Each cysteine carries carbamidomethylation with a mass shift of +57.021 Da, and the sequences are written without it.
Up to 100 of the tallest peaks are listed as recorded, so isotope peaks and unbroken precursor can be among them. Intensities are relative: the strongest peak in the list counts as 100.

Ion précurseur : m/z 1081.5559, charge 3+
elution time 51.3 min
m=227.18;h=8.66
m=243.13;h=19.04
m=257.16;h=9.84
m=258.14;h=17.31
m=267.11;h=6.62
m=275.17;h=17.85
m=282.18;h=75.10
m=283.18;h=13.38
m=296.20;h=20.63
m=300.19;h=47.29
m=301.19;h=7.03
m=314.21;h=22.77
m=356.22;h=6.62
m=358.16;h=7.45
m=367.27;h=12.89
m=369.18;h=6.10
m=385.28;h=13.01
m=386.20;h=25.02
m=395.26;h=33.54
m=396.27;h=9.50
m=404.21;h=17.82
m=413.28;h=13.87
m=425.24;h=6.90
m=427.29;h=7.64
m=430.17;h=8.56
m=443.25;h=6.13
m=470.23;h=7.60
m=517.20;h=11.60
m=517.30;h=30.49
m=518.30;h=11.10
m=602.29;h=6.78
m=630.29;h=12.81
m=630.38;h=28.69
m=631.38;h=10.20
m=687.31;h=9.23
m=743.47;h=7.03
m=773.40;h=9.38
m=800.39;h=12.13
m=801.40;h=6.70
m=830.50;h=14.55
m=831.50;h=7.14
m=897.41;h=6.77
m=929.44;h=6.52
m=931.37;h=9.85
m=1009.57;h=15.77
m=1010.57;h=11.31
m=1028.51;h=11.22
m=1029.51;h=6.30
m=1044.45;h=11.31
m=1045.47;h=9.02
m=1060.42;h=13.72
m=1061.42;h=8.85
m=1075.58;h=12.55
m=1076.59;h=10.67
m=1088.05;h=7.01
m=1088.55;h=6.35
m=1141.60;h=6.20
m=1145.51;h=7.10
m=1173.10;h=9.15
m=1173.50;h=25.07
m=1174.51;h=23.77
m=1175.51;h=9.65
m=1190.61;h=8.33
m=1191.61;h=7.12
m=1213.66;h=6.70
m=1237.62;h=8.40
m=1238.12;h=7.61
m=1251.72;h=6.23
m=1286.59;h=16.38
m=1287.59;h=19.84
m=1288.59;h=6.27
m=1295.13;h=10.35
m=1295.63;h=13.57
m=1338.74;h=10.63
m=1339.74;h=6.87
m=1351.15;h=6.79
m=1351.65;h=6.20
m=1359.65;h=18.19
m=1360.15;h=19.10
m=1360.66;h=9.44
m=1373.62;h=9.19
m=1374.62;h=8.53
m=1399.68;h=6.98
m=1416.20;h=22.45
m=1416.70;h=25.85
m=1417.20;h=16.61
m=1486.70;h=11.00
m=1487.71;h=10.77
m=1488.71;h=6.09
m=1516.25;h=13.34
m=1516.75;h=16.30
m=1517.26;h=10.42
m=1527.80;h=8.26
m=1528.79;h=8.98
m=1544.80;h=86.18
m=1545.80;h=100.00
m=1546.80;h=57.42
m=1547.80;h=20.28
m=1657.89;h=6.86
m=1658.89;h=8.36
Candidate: VLSILEDEGLSYEHIPSGIDNMSIIIEQK
Match confidence: 99%
Calculated monoisotopic mass: 3241.6428 Da; Mass error: +0.9 ppm; Share of listed intensity explained: 55%; Protein: Aspartokinase (Cthe_1375, A3DF78); Taxon: Acetivibrio thermocellus
Peak labels: y2 = 275.17; y3 = 404.21; y4 = 517.30; y5 = 630.38; y6 = 743.47; y7 = 830.50; y9 = 1075.58; y10 = 1190.61; y14 = 1544.80; y15 = 1657.89; b3 = 300.19; b4 = 413.28; y2-H2O = 257.16; y2-NH3 = 258.14; y3-H2O = 386.20; b3-H2O = 282.18; b4-H2O = 395.26; a4 = 385.28; int(LSI-H2O) = 296.20; int(LSI) = 314.21; int(ILE) = 356.22; int(LED) = 358.16; int(LSIL) = 427.29; int(YEH) = 430.17; int(SILE) = 443.25; int(PSGID) = 470.23; int(SYEH) = 517.20; b3-H2O iso1 = 283.18; b3 iso1 = 301.19; b4-H2O iso1 = 396.27; y4 iso1 = 518.30; y5 iso1 = 631.38; y7 iso1 = 831.50; y9 iso1 = 1076.59; y10 iso1 = 1191.61; y14 iso1 = 1545.80; y14 iso2 = 1546.80; y14 iso3 = 1547.80; y15 iso1 = 1658.89

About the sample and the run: Sample details: organism: SEM1b microbial consortium (Ruminiclostridium thermocellum, Coprothermobacter proteolyticus, Methanothermobacter thermautotrophicus and others); material: cells from culture; medium: spruce cellulose medium; time: 13 h. Digestion of the proteins employed trypsin. Peptides were fragmented with HCD and the spectra were recorded on Q Exactive.